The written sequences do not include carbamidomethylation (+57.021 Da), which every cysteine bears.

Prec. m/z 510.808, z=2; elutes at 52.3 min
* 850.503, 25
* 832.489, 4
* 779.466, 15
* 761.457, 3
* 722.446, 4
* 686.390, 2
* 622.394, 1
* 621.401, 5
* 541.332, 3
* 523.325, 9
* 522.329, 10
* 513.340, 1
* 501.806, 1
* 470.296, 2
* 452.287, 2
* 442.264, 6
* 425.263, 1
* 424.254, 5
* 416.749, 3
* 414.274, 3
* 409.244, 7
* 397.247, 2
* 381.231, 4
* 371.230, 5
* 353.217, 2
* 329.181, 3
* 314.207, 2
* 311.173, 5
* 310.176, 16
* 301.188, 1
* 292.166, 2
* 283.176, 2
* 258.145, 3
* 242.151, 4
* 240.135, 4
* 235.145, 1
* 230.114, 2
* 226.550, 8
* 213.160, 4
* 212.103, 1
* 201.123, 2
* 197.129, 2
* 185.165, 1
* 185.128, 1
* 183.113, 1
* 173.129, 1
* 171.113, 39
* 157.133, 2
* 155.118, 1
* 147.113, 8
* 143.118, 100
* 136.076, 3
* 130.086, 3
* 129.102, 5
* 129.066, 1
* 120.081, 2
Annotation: y1 +K (147.113), y2 +Y (310.176), y3 +V (409.244), y4 +L (522.329), y5 +V (621.401), y6 +T (722.446), y7 +G (779.466), y8 +A (850.503), b2 +GL (171.113), b3 +A (242.151), y1-H2O (129.102), y1-NH3 (130.086), y2-H2O (292.166), y7-H2O (761.457), y7-H2O 2+ (381.231), y8-H2O (832.489), y8-H2O 2+ (416.749), a2 (143.118), precursor-H2O 2+ (501.806), internal AG (129.066), internal LA-CO (157.133), internal TV-CO (173.129), internal TV-H2O (183.113), internal LA (185.128), internal VL-CO (185.165), internal TV (201.123), internal AGT-H2O (212.103), internal VL (213.160), internal AGT (230.114), internal GTV-H2O (240.135), internal GTV (258.145), internal TVL (314.207), internal AGTV (329.181), internal GTVL (371.230), Y immonium (136.076)
First choice: GLAGTVLVYK
Confidence: very strong, 99%
Could also be: none
Modifications: none; Formula: C48H81N11O13; Explained intensity: 83%; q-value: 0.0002; Protein match: Dihydroxyacetone kinase (FOMPIDRAFT_1023465, S8FHL0); Location: 157-166; Precursor neutral mass: 1019.601 Da; Order not shown by the fragments: G1-L2

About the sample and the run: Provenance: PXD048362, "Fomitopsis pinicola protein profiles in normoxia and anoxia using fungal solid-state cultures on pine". Organism: Fomitopsis pinicola. Digestion of the proteins employed trypsin. Measurements were performed with Orbitrap Exploris 480 as the instrument.